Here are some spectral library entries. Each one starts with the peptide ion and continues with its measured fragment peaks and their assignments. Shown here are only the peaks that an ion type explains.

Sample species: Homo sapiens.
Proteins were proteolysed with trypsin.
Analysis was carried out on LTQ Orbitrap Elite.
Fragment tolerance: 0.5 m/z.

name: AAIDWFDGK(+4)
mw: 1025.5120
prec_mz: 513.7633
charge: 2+
* pk 159.08 4 [imm W]
* pk 208.15 6 [y2+]
* pk 256.13 14 [b3+]
* pk 323.26 5 [y3+]
* pk 371.15 11 [b4+]
* pk 372.24 3 [b4+ iso1]
* pk 442.93 100 [y7++]
* pk 470.25 14 [y4+]
* pk 504.88 25 [parent-H2O++]
* pk 557.30 10 [b5+]
* pk 558.45 3 [b5+ iso1]
* pk 656.40 22 [y5+]
* pk 657.34 12 [y5+ iso1]
* pk 704.36 6 [b6+]
* pk 771.44 67 [y6+]
* pk 772.46 25 [y6+ iso1]
* pk 819.40 8 [b7+]
* pk 884.52 55 [y7+]
* pk 885.54 27 [y7+ iso1]
$$$$
Chance of being right: 0.99

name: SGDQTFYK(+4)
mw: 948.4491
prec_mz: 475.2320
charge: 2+
* pk 145.00 4 [b2+]
* pk 151.07 5 [y1+]
* pk 260.10 8 [b3+]
* pk 314.18 13 [y2+]
* pk 388.14 6 [b4+]
* pk 403.23 7 [y6++]
* pk 461.29 13 [y3+]
* pk 466.27 100 [parent-H2O++]
* pk 489.29 13 [b5+]
* pk 562.38 18 [y4+]
* pk 618.33 18 [b6-H2O+]
* pk 636.35 4 [b6+]
* pk 690.40 18 [y5+]
* pk 691.38 4 [y5+ iso1]
* pk 781.35 7 [b7-H2O+]
* pk 799.33 8 [b7+]
* pk 805.46 21 [y6+]
* pk 806.48 3 [y6+ iso1]
* pk 862.46 6 [y7+]
$$$$
Chance of being right: 0.99

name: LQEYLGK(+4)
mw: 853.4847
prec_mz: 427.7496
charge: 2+
* pk 208.10 10 [y2+]
* pk 214.07 2 [a2+]
* pk 225.07 12 [b2-NH3+]
* pk 242.08 29 [b2+]
* pk 321.33 5 [y3+]
* pk 371.58 30 [y6++]
* pk 419.19 78 [parent-H2O++]
* pk 484.32 13 [y4+]
* pk 534.40 4 [b4+]
* pk 595.37 3 [y5-H2O+]
* pk 613.36 100 [y5+]
* pk 614.34 9 [y5+ iso1]
* pk 647.39 3 [b5+]
* pk 704.40 2 [b6+]
* pk 724.42 11 [y6-NH3+]
* pk 741.42 15 [y6+]
* pk 742.33 2 [y6+ iso1]
$$$$
Chance of being right: 0.99

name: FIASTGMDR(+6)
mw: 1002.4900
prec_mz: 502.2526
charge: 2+
* pk 233.12 35 [a2+]
* pk 261.16 30 [b2+]
* pk 296.19 1 [y2+]
* pk 332.17 10 [b3+]
* pk 419.22 4 [b4+]
* pk 484.25 38 [y4+]
* pk 485.32 12 [y4+ iso1]
* pk 492.28 15 [a5+]
* pk 493.11 58 [parent-H2O++]
* pk 577.36 3 [b6+]
* pk 585.30 8 [y5+]
* pk 672.38 21 [y6+]
* pk 673.31 3 [y6+ iso1]
* pk 725.42 3 [y7-H2O+]
* pk 743.38 100 [y7+]
* pk 744.35 13 [y7+ iso1]
$$$$
Chance of being right: 0.99